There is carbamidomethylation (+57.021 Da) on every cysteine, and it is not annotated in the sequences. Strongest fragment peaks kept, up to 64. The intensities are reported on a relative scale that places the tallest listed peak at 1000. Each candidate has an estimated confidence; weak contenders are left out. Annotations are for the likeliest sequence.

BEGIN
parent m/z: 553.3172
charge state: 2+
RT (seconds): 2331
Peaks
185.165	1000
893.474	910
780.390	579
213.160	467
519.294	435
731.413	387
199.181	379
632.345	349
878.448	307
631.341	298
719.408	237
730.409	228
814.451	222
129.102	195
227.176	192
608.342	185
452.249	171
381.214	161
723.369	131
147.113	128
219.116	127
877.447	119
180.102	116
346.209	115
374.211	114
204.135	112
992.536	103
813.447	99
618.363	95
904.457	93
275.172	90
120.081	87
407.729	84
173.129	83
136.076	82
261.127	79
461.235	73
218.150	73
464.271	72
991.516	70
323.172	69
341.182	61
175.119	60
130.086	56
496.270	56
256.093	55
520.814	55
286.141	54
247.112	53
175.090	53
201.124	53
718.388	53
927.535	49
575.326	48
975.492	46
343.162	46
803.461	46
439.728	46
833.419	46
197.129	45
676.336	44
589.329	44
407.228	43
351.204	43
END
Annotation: y1 +K (147.113) | y2 +A (218.150) | y3 +Y (381.214) | y4 +A (452.249) | y6 +GV (608.342) | y7 +D (723.369) | y8 +G (780.390) | y9 +L (893.474) | y10 +V (992.536) | b2 +LV (213.160) | y1-H2O (129.102) | y1-NH3 (130.086) | y2-NH3 (201.124) | a2 (185.165) | internal LGD (286.141) | internal LGDG (343.162) | Imm-Y (136.076)
Match: LVLGDGVAYAK
Probability correct: 0.99
Mods: none | Monoisotopic mass: 1104.6179 Da | Share of listed intensity explained: 44% | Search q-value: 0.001 | Precursor neutral mass: 1104.620 Da | Residues whose order the peaks leave open: G6-V7
Probably mixed in: EGSITVPAGFK, 2+, precursor 553.30. Ions: y3 (351.204) | y5 (519.294) | y6 (618.363) | y7 (719.408)

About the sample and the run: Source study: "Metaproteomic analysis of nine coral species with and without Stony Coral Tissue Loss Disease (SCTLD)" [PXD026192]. Experimental condition: organism: Dichocoenia stokesii; material: coral nubbin (tissue with skeleton). The proteins underwent trypsin digestion. The mass spectrometer was Orbitrap Fusion Lumos.